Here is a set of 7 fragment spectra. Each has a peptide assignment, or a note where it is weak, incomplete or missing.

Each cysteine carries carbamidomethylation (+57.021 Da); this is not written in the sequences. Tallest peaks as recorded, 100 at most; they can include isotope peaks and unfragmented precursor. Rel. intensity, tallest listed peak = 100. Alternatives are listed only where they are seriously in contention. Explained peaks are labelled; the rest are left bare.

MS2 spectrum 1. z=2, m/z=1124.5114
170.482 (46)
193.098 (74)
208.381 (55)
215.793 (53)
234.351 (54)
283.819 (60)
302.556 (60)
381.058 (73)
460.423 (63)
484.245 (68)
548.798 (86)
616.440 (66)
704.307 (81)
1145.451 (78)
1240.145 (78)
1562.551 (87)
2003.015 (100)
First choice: unidentified

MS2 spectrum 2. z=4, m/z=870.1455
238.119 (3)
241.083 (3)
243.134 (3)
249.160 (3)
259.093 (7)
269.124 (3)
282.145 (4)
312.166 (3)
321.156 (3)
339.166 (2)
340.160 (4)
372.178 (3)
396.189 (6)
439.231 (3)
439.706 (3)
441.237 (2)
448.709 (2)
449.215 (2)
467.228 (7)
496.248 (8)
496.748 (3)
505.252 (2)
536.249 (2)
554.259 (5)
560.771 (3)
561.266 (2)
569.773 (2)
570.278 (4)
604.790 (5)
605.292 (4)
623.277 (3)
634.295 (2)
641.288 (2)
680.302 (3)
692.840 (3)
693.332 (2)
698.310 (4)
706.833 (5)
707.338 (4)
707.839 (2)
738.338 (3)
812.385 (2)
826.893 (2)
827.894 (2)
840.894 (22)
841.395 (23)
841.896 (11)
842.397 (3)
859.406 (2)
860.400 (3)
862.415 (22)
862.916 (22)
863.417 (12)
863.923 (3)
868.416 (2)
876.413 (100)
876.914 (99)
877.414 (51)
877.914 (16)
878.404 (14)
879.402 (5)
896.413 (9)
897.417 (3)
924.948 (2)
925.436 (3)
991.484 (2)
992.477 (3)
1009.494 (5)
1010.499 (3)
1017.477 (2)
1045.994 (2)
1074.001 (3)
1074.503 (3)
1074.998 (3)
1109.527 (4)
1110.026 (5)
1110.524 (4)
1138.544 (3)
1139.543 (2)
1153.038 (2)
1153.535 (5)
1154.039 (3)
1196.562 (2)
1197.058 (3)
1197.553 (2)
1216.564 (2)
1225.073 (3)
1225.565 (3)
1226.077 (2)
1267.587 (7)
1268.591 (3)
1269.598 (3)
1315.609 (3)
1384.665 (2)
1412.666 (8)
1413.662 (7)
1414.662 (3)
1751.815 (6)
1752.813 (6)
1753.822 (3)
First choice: no peptide assigned

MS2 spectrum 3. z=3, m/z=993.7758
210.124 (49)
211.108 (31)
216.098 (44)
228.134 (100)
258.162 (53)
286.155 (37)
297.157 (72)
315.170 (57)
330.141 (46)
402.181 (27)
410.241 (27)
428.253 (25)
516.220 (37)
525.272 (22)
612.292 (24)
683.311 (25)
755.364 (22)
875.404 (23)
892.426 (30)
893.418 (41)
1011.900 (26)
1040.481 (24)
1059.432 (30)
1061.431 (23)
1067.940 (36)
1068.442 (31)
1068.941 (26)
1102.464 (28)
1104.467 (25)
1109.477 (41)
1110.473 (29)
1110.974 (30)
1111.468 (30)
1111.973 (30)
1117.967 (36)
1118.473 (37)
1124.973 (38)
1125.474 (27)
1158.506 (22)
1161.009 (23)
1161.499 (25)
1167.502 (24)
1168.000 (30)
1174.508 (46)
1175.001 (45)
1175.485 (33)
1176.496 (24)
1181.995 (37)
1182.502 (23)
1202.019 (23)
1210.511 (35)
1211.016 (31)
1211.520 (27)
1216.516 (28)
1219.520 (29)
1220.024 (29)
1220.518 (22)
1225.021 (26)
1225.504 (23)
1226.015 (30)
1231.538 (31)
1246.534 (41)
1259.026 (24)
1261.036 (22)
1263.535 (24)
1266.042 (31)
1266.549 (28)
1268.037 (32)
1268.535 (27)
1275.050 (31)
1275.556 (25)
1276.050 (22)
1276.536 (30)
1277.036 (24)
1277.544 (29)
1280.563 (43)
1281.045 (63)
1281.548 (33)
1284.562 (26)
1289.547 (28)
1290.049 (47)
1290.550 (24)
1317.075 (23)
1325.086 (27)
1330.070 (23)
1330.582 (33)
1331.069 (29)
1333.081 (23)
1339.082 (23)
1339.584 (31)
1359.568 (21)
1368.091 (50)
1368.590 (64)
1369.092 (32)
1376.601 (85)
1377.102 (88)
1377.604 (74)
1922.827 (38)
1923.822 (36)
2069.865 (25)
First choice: not identified

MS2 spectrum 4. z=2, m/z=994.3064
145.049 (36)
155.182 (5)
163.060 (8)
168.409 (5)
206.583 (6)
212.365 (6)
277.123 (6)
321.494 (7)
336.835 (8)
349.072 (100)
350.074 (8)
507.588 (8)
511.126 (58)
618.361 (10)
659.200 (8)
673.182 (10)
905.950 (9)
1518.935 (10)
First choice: no confident match

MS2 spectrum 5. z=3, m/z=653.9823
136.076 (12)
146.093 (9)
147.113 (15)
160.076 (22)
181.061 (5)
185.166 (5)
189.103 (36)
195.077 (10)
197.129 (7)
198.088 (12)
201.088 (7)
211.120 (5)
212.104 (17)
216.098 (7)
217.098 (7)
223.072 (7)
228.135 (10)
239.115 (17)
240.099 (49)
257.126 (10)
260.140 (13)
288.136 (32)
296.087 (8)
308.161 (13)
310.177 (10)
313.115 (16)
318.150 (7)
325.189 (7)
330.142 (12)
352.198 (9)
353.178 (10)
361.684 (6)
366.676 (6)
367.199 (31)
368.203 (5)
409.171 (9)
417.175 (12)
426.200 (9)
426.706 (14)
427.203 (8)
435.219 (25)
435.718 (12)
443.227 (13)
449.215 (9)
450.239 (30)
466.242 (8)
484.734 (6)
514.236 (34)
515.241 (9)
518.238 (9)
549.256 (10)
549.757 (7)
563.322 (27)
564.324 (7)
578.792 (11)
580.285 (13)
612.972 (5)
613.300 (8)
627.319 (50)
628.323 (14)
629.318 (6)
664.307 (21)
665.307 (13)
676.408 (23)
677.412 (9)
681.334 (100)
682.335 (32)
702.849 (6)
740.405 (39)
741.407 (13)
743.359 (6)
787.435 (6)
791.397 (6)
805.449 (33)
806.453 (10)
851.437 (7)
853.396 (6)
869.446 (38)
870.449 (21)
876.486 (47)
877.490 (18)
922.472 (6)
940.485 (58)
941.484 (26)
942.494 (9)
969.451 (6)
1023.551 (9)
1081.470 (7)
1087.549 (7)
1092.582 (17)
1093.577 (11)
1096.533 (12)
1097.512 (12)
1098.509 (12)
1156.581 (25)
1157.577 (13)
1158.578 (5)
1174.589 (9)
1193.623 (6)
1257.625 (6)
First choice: not identified

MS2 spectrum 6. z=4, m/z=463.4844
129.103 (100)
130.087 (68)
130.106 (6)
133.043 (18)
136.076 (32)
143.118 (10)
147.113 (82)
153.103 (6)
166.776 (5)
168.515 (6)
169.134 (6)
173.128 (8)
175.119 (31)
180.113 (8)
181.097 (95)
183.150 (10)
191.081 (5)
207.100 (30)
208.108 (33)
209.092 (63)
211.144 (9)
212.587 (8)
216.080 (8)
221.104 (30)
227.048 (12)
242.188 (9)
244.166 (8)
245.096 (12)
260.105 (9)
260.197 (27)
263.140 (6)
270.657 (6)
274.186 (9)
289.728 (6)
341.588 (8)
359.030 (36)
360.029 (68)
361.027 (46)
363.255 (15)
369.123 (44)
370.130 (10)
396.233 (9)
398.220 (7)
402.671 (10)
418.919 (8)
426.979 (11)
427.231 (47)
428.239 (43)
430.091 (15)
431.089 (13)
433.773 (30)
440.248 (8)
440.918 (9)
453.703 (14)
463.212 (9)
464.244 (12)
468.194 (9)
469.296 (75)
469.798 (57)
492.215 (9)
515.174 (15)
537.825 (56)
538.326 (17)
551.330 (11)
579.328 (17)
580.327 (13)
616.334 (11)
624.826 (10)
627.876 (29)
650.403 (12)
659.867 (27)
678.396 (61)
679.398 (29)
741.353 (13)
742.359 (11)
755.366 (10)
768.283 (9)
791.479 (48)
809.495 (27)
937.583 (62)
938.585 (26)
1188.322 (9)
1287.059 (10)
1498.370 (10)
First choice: unknown

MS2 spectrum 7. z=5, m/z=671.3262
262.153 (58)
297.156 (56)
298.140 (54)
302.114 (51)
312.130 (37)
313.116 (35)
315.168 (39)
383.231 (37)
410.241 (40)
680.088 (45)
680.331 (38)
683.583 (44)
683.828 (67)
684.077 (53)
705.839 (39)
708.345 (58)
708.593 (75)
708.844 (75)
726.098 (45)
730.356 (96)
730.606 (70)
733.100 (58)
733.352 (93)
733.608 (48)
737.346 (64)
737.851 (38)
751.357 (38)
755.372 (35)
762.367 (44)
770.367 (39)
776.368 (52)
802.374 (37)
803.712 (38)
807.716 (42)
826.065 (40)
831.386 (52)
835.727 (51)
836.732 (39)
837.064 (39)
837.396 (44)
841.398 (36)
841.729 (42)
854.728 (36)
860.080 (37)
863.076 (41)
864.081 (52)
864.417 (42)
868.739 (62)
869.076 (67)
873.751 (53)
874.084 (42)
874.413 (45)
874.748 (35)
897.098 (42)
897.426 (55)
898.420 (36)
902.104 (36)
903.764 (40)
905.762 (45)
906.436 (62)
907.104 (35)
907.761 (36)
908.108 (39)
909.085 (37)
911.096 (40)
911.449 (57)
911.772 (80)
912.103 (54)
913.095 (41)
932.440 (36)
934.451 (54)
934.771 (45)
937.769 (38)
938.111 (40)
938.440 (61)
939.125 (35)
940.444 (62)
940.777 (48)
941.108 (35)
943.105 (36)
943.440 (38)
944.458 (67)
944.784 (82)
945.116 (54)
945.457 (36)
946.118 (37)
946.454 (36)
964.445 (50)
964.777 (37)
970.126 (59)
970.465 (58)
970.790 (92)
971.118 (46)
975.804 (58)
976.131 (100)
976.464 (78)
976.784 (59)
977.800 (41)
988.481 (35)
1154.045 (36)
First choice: unknown

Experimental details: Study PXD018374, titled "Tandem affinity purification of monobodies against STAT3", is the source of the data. The sample is from Homo sapiens. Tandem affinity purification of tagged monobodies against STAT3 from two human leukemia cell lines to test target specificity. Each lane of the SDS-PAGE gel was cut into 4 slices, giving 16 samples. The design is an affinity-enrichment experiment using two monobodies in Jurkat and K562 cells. Instrument of acquisition: Q Exactive.